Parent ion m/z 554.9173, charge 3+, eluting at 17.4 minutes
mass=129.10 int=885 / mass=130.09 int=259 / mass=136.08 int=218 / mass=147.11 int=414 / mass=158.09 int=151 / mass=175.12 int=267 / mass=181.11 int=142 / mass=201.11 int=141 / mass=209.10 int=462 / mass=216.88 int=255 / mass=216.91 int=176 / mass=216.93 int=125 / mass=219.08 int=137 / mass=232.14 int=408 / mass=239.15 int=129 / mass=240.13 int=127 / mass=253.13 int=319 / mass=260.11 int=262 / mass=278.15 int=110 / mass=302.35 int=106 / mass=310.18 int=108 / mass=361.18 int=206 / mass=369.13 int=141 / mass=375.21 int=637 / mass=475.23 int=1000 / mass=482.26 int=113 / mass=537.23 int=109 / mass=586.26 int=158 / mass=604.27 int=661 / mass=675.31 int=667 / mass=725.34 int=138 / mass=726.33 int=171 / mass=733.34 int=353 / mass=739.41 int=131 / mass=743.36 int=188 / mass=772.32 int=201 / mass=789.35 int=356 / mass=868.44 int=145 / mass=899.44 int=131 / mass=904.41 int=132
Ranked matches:
1. QKEIEDMNAENEGR | confident
PTMs: none | Molecular formula: C65H107N21O28S | Error: -0.9 ppm | Explained intensity: 44% | Order taken from the database: Q1-D6
Peak assignments:
- 175.12: y1
- 232.14: y2
- 361.18: y3
- 475.23: y4
- 604.27: y5
- 675.31: y6
- 789.35: y7
- 743.36: b6
- 158.09: y1-NH3
- 586.26: y5-H2O
- 772.32: y7-NH3
- 239.15: b2-H2O
- 240.13: b2-NH3
- 482.26: b4-NH3
- 726.33: b6-NH3

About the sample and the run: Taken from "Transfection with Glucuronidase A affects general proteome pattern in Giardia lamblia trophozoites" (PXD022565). Sample species: Giardia duodenalis assemblage B. Conditions of this sample: strain: WBC6; material: trophozoites; genotype: wild type (untransfected); medium: modified TYI-S-33. Proteins were cut into peptides with trypsin. The instrument was Q Exactive HF, and the fragmentation method was HCD.